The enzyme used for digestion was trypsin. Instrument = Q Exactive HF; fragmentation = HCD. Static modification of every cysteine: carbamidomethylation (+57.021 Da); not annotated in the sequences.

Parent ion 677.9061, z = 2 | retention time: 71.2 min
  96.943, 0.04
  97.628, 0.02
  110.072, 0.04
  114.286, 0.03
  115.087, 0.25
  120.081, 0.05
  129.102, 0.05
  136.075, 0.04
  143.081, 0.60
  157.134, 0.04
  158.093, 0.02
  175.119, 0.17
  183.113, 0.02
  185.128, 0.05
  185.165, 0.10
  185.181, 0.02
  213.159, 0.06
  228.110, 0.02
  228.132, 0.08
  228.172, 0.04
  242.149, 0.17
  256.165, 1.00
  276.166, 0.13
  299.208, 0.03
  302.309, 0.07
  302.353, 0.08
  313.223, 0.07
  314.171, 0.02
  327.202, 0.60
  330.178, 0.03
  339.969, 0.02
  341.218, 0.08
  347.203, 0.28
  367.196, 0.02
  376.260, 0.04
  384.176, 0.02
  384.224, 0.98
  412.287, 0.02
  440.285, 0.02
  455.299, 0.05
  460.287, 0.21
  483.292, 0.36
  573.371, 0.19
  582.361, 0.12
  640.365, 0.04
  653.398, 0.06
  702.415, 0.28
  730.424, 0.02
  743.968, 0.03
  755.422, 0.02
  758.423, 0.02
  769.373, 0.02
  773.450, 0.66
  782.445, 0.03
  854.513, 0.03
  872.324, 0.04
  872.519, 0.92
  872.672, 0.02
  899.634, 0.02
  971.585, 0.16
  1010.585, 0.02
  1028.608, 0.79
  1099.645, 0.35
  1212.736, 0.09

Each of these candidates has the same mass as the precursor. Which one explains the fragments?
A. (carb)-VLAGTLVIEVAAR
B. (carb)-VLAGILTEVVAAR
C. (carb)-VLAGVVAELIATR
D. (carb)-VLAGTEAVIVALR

Answer: C
Matched ions (b and y): 9 for A, 9 for B, 20 for C and 9 for D.

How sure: fairly confident
Labelled peaks:
115.09,a1
143.08,b1
157.13,internal LA-28
158.09,y1-17
175.12,y1
185.13,internal LA
228.13,internal AGV
228.17,a2
242.15,internal LAG
256.17,b2
276.17,y2
299.21,a3
314.17,internal AEL
327.20,b3
330.18,y3-17
341.22,internal LAGV
347.20,y3
384.22,b4
455.30,a5
460.29,y4
483.29,b5
573.37,y5
582.36,b6
653.40,b7
702.42,y6
773.45,y7
782.45,b8
854.51,y8-18
872.52,y8
971.59,y9
1028.61,y10
1099.65,y11
1212.74,y12